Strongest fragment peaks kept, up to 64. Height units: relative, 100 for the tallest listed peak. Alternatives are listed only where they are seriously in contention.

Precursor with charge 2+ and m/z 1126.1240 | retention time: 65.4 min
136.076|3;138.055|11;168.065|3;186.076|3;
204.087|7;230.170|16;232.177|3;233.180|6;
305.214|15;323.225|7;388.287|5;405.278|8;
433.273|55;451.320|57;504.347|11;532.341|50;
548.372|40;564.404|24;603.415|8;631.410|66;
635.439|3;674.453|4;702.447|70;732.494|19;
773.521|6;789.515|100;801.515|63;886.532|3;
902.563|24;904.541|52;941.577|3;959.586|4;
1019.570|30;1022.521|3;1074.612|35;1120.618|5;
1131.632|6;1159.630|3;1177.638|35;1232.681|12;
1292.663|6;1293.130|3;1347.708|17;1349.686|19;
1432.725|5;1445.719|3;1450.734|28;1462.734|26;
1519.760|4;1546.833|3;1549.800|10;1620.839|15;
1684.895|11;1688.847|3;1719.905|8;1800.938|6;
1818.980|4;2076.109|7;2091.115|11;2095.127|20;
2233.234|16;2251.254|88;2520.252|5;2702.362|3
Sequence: [+304.2071]-QVVAVTGDGTN[+0.9840]DGPALK[+304.2071]
Conf.: very strong
Modified residues: a TMTpro tag on the N-terminus, deamidation on N11 and a TMTpro tag on K17
Monoisotopic mass: 2250.2353 Da
Explained intensity: 84%
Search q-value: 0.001
Measured neutral mass: 2250.233 Da
Residues whose order the peaks leave open: none
Assigned peaks:
136.076|3 = ?;138.055|11 = ?;168.065|3 = ?;186.076|3 = ?;
204.087|7 = ?;230.170|16 = ?;232.177|3 = ?;233.180|6 = ?;
305.214|15 = cleaved tag;323.225|7 = ?;388.287|5 = ?;405.278|8 = a1+;
433.273|55 = b1+;451.320|57 = y1+;504.347|11 = a2+;532.341|50 = b2+;
548.372|40 = ?;564.404|24 = y2+;603.415|8 = a3+;631.410|66 = b3+;
635.439|3 = y3+;674.453|4 = a4+;702.447|70 = b4+;732.494|19 = y4+;
773.521|6 = a5+;789.515|100 = y5+;801.515|63 = b5+;886.532|3 = y6-H2O+;
902.563|24 = b6+;904.541|52 = y6+;941.577|3 = b7-H2O+;959.586|4 = b7+;
1019.570|30 = y7+;1022.521|3 = ?;1074.612|35 = b8+;1120.618|5 = y8+;
1131.632|6 = b9+;1159.630|3 = y9-H2O+;1177.638|35 = y9+;1232.681|12 = b10+;
1292.663|6 = y10+;1293.130|3 = ?;1347.708|17 = b11+;1349.686|19 = y11+;
1432.725|5 = y12-H2O+;1445.719|3 = b12-NH3+;1450.734|28 = y12+;1462.734|26 = b12+;
1519.760|4 = b13+;1546.833|3 = ?;1549.800|10 = y13+;1620.839|15 = y14+;
1684.895|11 = ?;1688.847|3 = ?;1719.905|8 = y15+;1800.938|6 = b16+;
1818.980|4 = y16+;2076.109|7 = ?;2091.115|11 = ?;2095.127|20 = ?;
2233.234|16 = ?;2251.254|88 = precursor+;2520.252|5 = ?;2702.362|3 = ?

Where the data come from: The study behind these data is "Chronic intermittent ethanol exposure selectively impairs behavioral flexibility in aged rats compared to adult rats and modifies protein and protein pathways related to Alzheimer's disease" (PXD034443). The origin of the sample is Rattus norvegicus. Conditions of this sample: material: hippocampus; time: young adult (8 weeks old at start); tmt mix: ethanol gavage and water gavage rats; fraction: 21. Digestion of the proteins employed trypsin. Instrument | Q Exactive HF.